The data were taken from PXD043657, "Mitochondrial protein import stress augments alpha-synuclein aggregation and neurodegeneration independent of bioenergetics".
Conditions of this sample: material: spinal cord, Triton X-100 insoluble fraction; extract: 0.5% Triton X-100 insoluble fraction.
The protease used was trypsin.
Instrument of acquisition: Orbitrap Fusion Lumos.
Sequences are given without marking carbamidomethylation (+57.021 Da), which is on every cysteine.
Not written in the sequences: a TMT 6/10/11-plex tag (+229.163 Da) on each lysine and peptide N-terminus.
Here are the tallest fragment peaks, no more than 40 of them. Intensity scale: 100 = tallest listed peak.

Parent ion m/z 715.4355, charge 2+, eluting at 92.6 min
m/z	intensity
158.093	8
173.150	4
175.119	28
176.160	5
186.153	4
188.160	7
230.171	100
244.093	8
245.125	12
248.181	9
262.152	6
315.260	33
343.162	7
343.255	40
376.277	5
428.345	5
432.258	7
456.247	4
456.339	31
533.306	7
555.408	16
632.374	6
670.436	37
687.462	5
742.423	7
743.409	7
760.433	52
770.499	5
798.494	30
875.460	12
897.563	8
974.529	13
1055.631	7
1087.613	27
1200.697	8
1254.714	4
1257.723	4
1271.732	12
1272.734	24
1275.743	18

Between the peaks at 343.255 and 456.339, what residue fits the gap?
The gap equals 113.084 and corresponds to leucine or isoleucine (L/I), which has a residue mass of 113.084.

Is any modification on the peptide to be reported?
No, there is none to report.

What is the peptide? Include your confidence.
ILVDQVTGISR (confidence 0.99)

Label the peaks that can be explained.
175.119 y(1)
262.152 y(2)
432.258 y(4)
533.306 y(5)
632.374 y(6)
760.433 y(7)
875.460 y(8)
974.529 y(9)
1087.613 y(10)
343.255 b(1)
456.339 b(2)
555.408 b(3)
670.436 b(4)
798.494 b(5)
897.563 b(6)
1055.631 b(8)
158.093 y(1)-17
245.125 y(2)-17
742.423 y(7)-18
743.409 y(7)-17
315.260 a(1)
428.345 a(2)
770.499 a(5)
244.093 int DQ
343.162 int VDQ
456.247 int LVDQ
230.171 tag ion

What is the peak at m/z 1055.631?
At m/z 1055.631 the ion is b(8), which denotes the first 8 residues (ILVDQVTG), charge 1+.

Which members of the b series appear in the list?
b1, b2, b3, b4, b5, b6 and b8.

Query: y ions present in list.
y1, y2, y4, y5, y6, y7, y8, y9 and y10.